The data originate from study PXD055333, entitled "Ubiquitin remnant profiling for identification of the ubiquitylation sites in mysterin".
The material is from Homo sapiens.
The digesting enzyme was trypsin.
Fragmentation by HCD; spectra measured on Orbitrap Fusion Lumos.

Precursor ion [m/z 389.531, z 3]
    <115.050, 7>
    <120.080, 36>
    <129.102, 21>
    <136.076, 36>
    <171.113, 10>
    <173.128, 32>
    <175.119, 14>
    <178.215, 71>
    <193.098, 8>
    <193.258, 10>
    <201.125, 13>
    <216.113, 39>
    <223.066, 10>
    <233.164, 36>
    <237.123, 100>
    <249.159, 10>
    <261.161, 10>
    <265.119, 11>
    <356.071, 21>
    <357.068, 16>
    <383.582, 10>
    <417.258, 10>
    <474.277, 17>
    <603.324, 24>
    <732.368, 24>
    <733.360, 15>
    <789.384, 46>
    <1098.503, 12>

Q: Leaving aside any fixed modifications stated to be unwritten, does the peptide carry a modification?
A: Yes. To be listed: a diglycine remnant of ubiquitin on K8.

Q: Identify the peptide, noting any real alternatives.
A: TYLGEEGK[+114.0429]R, almost certain, 99%

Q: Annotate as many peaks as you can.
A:
Y immonium: 136.076
int LG: 171.113
y1: 175.119
a2: 237.123
b2: 265.119
y2: 417.258
y3: 474.277
y4: 603.324
y5: 732.368
y6: 789.384

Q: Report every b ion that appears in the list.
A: b2.

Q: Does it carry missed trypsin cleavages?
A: No missed sites.

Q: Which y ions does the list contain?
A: y1, y2, y3, y4, y5 and y6.

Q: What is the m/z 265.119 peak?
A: m/z 265.119, ion b2, the first 2 residues (TY), charge 1+.